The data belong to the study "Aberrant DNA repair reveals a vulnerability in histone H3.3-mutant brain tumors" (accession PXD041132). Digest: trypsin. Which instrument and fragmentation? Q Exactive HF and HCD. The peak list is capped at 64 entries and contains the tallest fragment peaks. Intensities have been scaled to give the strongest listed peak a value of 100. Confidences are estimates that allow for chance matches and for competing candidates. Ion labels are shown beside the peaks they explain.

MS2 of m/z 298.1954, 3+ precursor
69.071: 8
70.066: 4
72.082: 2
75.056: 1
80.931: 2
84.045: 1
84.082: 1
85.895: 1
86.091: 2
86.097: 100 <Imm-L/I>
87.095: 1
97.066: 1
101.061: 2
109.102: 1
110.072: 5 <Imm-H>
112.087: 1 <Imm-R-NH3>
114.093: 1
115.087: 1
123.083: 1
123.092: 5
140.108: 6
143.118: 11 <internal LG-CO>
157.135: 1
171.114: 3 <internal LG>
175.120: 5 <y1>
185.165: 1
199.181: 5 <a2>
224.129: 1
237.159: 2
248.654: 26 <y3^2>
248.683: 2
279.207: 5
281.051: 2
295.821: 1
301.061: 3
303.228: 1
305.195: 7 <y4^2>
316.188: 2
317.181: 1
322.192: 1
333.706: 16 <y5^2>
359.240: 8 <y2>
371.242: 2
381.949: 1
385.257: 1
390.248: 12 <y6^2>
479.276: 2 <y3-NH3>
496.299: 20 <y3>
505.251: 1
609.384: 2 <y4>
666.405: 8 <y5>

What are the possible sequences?
ILGIHK[Propionyl]R
How sure: 90%

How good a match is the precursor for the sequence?
A theoretical m/z of 298.1958 puts the error at -1.2 ppm.

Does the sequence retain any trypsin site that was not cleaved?
No missed sites.

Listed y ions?
y1, y2, y3, y4, y5 and y6.